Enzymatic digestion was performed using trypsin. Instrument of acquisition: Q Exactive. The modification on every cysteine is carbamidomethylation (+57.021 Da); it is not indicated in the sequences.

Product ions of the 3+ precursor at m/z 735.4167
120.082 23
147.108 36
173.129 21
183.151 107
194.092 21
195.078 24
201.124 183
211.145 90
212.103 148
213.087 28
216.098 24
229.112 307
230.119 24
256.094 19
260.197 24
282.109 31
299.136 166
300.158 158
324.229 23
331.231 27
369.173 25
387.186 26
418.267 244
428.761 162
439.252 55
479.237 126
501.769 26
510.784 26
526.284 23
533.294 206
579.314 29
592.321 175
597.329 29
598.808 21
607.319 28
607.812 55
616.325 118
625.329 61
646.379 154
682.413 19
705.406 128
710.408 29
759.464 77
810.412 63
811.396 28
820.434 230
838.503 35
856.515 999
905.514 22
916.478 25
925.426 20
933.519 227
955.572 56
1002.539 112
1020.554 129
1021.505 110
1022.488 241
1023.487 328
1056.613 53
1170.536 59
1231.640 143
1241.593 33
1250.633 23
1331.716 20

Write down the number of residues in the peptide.
The peptide is 20 residues long.

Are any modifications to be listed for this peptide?
Yes, list deamidation on N16.

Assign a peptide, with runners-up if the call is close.
NNIHILDLSQTVPLLN(deam)SALK
Posterior probability: 99%
Next best: none close

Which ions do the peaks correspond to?
183.15  int. PL-CO
201.12  y4-NH3^2
211.15  int. PL
216.10  int. SQ
260.20  y2
324.23  int. PLL
331.23  y3
387.19  int. LN(deam)SA
418.27  y4
428.76  y8^2
479.24  b4
501.77  b9-H2O^2
510.78  b9^2
533.29  y5
592.32  b5
597.33  int. PLLN(deam)SA
616.33  b11-H2O^2
625.33  b11^2
646.38  y6
705.41  b6
759.46  y7
820.43  b7
838.50  y8-H2O
856.52  y8
933.52  b8
1002.54  b9-H2O
1020.55  b9
1231.64  b11-H2O

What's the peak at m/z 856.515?
You are looking at y8 at m/z 856.515, which corresponds to the last 8 residues (PLLNSALK), charge 1+.